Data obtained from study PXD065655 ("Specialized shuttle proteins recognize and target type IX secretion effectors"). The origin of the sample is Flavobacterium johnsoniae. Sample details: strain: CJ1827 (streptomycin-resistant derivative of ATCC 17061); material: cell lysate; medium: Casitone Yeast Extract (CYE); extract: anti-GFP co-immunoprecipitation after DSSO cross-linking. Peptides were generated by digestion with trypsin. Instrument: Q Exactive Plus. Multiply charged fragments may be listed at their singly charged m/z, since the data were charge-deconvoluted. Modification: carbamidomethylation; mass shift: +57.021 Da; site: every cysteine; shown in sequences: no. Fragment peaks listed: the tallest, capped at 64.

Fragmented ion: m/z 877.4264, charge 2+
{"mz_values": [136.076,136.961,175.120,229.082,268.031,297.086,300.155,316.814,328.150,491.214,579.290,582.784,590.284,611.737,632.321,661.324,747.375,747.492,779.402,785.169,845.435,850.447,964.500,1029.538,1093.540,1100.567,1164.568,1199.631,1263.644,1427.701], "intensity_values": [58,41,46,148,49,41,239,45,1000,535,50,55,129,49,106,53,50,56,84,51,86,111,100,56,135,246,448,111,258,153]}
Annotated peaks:
175.120 → y1
579.290 → y4
779.402 → y6
850.447 → y7
964.500 → y8
1093.540 → y9
1164.568 → y10
582.784 → y10^2
1263.644 → y11
632.321 → y11^2
229.082 → b2
328.150 → b3
491.214 → b4
590.284 → b5
661.324 → b6
1029.538 → y9-CH4SO
1100.567 → y10-CH4SO
300.155 → a3
136.076 → immonium Y
Ranking:
1. [Formyl]-EAVYVAENASLEM[Oxidation]KR: 0.90
Mods: formylation on the N-terminus and oxidation on M13; Formula: C74H120N20O27S; Monoisotopic mass: 1752.8353 Da; Share of listed intensity explained: 84%; Backbone bonds with an ion: 10 of 14; Measured neutral mass: 1752.838 Da; Residues whose order the peaks leave open: E1-A2, S10-L11, E12-K14